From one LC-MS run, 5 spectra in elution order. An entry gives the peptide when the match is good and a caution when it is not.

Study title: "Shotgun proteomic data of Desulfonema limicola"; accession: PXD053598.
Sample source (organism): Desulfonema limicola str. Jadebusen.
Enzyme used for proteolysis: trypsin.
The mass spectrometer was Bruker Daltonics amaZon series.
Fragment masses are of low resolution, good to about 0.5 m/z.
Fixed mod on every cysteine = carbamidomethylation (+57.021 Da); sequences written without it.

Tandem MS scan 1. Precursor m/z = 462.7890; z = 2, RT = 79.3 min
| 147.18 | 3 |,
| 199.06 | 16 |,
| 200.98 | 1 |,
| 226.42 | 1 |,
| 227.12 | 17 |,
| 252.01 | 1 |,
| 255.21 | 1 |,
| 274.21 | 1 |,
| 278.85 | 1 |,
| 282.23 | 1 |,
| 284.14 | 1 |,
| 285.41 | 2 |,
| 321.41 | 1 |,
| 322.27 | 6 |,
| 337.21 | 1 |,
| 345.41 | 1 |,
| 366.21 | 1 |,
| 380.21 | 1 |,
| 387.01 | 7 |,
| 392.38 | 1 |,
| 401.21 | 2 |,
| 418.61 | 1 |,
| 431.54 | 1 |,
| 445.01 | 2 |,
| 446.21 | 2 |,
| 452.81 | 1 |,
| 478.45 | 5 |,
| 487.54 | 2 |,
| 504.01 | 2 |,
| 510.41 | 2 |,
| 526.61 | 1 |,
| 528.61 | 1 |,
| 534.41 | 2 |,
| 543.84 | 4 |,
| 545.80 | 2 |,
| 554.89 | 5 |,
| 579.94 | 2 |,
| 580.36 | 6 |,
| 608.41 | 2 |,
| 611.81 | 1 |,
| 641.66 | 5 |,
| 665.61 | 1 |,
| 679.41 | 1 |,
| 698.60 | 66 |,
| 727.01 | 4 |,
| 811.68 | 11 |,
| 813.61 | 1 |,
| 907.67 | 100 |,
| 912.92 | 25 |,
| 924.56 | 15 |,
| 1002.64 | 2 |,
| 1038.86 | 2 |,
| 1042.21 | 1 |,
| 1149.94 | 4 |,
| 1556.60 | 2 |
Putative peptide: ILGPGGIGIK
Confidence: 90%
Formula: C43H77N11O11 | Share of listed intensity explained: 37% | Bonds covered: 4 of 9
Annotation: y1 at 147.18, a2 at 199.06, b2 at 227.12, b6-17 at 478.45, a7 at 580.36, y7 at 641.66, y8 at 698.60, y9 at 811.68

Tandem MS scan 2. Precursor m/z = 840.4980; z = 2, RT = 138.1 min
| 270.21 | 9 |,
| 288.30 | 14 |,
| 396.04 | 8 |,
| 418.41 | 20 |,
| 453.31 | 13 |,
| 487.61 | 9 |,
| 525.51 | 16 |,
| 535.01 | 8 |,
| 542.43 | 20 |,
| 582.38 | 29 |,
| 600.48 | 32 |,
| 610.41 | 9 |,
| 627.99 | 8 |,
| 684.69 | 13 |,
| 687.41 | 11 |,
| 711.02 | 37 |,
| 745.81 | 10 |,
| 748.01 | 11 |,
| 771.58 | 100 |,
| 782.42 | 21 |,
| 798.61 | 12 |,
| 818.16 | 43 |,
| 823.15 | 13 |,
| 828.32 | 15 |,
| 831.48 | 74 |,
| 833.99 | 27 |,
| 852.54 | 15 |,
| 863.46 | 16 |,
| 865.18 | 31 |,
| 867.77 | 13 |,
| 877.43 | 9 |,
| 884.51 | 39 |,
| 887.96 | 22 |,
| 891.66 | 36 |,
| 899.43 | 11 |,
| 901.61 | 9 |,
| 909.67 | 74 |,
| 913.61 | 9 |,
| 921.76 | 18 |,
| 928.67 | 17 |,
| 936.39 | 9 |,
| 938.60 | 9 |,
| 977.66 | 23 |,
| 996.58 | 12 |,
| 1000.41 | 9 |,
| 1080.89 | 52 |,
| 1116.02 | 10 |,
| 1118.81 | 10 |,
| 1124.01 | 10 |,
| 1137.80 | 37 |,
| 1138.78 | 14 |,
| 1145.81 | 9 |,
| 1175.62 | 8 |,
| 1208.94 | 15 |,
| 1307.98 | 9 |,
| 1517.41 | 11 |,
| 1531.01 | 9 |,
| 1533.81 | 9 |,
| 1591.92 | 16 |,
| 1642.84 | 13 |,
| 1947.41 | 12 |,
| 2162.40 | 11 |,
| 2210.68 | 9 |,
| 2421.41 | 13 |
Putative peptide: LGETAAGPVISPVDLIK
Confidence: 98%
Formula: C76H130N18O24 | Share of listed intensity explained: 46% | Bonds covered: 8 of 16
Annotation: b6-18 at 525.51, b7-18 at 582.38, b7 at 600.48, y6 at 684.69, y7 at 771.58, precursor-18^2+ at 831.48, y8-17 at 867.77, y8 at 884.51, b10-18 at 891.66, b10 at 909.67, b11 at 996.58, y10 at 1080.89, y11 at 1137.80, y11 isotope at 1138.78, y12 at 1208.94, b14 at 1307.98, b16 at 1533.81

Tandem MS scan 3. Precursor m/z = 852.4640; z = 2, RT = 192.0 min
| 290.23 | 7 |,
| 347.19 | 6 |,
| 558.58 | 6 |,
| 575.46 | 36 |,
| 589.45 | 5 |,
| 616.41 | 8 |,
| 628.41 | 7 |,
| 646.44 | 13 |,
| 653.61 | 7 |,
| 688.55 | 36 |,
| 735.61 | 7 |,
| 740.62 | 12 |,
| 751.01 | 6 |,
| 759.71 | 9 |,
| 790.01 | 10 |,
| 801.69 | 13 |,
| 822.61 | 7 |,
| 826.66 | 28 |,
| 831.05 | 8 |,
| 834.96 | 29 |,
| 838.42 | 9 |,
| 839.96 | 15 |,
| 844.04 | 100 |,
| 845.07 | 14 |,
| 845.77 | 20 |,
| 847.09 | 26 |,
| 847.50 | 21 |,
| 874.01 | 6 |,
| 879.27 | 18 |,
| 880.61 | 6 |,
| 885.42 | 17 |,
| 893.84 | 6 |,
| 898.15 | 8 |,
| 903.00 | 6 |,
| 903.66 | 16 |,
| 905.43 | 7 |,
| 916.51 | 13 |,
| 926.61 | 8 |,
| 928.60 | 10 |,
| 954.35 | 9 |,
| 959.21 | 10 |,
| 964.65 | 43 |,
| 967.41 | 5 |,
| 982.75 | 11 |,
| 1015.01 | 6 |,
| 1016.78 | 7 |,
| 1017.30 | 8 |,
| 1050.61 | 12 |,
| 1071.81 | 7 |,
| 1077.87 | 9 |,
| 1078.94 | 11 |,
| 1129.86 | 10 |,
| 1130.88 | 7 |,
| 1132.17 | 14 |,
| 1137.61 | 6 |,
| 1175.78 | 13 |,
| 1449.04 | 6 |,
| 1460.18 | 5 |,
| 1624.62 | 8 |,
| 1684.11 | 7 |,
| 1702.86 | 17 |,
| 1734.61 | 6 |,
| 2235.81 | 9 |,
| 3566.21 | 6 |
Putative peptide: IGLEDVIYILNNTAR
Confidence: 98%
Formula: C76H126N20O24 | Share of listed intensity explained: 25% | Bonds covered: 7 of 14
Annotation: y3 at 347.19, y5-17 at 558.58, y5 at 575.46, y11^2+ at 646.44, y6 at 688.55, b7 at 740.62, y7 at 801.69, b8 at 903.66, y8 at 964.65, b9 at 1016.78, y9 at 1077.87, b10 at 1129.86, b10 isotope at 1130.88

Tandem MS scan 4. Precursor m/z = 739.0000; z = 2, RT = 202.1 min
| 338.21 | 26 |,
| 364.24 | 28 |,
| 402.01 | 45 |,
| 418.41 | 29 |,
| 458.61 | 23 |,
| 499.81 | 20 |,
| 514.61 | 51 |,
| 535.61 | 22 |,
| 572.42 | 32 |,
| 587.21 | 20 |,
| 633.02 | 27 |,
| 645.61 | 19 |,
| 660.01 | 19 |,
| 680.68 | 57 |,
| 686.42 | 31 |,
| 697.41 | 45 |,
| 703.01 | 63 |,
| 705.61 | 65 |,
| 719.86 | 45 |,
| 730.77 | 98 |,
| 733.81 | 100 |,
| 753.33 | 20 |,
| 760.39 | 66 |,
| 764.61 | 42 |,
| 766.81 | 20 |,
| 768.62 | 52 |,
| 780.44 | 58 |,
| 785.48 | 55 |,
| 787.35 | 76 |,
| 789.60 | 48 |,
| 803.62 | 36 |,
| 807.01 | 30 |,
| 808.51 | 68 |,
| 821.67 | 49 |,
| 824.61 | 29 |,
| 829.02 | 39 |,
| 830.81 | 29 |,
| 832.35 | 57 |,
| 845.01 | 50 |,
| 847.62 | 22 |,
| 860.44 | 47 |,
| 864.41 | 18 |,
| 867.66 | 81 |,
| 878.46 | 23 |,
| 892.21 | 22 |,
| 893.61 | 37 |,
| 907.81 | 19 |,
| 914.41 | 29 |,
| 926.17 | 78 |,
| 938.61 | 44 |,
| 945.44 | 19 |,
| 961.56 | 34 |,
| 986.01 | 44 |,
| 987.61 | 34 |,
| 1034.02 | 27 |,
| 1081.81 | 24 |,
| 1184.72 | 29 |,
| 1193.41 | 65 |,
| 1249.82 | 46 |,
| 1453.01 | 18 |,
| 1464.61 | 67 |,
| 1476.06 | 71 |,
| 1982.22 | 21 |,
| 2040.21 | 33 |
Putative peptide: unknown

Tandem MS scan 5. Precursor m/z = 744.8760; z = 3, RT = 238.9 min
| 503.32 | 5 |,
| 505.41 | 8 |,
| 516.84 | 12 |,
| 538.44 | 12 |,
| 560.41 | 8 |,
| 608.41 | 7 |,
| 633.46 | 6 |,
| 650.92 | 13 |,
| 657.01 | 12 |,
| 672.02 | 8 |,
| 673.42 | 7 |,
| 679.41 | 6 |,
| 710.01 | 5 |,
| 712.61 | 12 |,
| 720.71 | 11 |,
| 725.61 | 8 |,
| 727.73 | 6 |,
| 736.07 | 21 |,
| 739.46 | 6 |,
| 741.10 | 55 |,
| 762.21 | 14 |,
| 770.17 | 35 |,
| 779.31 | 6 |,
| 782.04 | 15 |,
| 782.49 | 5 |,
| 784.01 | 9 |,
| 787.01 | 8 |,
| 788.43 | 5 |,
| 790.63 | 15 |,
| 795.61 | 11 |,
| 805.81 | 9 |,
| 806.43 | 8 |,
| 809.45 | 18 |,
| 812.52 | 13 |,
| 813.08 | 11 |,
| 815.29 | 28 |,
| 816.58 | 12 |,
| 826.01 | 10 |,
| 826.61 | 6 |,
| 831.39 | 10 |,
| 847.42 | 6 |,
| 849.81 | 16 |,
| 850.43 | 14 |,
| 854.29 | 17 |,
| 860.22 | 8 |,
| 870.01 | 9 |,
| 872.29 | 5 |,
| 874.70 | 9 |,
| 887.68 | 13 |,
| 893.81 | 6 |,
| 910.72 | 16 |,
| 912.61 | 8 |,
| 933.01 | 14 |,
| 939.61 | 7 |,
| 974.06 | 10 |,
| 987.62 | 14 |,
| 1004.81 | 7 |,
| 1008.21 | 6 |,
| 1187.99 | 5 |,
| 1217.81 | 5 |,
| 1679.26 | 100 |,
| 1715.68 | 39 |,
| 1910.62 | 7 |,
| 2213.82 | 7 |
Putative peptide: none found